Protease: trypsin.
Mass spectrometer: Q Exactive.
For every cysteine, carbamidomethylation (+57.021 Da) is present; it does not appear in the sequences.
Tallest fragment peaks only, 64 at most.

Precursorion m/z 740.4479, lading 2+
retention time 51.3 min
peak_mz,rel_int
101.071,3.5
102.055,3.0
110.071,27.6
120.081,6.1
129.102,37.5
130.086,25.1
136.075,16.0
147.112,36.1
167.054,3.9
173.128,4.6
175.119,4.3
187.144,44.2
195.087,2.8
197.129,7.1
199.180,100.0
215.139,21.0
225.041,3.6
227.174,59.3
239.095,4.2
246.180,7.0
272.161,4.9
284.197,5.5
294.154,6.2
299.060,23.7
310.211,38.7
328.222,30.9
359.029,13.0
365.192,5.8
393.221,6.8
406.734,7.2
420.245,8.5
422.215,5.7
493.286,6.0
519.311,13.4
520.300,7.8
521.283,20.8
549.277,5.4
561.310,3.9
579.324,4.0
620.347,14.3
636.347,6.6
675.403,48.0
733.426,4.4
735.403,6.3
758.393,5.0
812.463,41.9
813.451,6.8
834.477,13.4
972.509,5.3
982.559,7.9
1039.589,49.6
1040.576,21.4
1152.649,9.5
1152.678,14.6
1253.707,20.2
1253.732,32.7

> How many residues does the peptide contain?
It has 15 residues.

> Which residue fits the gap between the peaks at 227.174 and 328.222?
The separation is 101.048, consistent with threonine (T) at residue mass 101.048.

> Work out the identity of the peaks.
147.112: y1 +K
246.180: y2 +V
420.245: y4 +SS
519.311: y5 +V
675.403: y7 +GV
812.463: y8 +H
406.734: y8^2
982.559: y10 +GI
1039.589: y11 +G
520.300: y11^2
1152.678: y12 +I
1253.732: y13 +T
227.174: b2 +II
328.222: b3 +T
129.102: y1-H2O
130.086: y1-NH3
310.211: b3-H2O
199.180: a2
187.144: internal IT-CO
195.087: internal HG
197.129: internal IT-H2O
215.139: internal IT
272.161: internal TIG
294.154: internal HGV
365.192: internal GGIH
110.071: immonium H

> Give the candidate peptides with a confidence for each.
- IITIGGIHGVVSSVK [0.99]

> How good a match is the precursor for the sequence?
Referenced to the computed m/z of 740.4483, the error is -0.6 ppm.

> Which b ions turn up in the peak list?
b2 and b3.